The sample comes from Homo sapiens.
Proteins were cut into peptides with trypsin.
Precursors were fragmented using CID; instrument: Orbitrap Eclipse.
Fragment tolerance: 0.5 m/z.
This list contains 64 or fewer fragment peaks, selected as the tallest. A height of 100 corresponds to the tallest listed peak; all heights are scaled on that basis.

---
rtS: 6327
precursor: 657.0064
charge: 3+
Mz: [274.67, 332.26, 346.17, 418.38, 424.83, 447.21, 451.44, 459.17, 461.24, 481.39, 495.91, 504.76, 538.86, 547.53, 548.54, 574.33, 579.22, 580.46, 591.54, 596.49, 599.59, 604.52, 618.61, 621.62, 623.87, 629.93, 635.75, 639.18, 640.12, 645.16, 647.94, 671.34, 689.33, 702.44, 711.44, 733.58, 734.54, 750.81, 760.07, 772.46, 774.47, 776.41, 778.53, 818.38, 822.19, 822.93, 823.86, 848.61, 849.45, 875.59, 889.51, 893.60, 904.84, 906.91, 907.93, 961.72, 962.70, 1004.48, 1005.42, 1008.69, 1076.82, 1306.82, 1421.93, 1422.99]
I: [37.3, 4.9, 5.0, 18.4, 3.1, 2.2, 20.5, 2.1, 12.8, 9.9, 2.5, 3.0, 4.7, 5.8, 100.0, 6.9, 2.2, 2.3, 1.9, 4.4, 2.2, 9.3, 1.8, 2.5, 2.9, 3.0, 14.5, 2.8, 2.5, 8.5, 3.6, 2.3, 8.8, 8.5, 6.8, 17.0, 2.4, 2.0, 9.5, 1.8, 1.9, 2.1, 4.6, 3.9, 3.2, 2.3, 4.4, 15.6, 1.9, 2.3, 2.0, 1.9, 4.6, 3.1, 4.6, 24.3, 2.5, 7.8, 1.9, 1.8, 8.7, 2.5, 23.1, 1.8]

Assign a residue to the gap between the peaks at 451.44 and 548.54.
For a gap of 97.10, the match is proline (P), with residue mass 97.05.

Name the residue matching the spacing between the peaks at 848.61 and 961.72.
Taking the difference yields 113.11, in agreement with leucine or isoleucine (L/I), residue mass 113.08.

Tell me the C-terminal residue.
Lysine, i.e. K.

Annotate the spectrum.
274.67 is y2++ | 418.38 is b1 | 451.44 is y1 | 481.39 is b5++ | 495.91 is y6-H2O++ | 538.86 is b6++ | 548.54 is y2 | 596.49 is b7++ | 604.52 is b2 | 645.16 is b8-H2O++ | 702.44 is b9-H2O++ | 711.44 is b9++ | 733.58 is b3 | 734.54 is b3 iso1 | 760.07 is b10++ | 776.41 is y10++ | 778.53 is y4 | 848.61 is b4 | 849.45 is b4 iso1 | 875.59 is y5-H2O | 893.60 is y5 | 961.72 is b5 | 962.70 is b5 iso1 | 1008.69 is y6 | 1076.82 is b6 | 1306.82 is b8 | 1421.93 is b9 | 1422.99 is b9 iso1

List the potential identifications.
1. (tmtpro)-IWEDLDDDDPK(tmtpro) (99%)

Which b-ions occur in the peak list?
b1, b2, b3, b4, b5, b6, b7, b8, b9 and b10.

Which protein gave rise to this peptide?
WD repeat and HMG-box DNA-binding protein 1 (WDHD1, O75717), residues 39 to 49.

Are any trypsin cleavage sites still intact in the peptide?
Zero missed sites.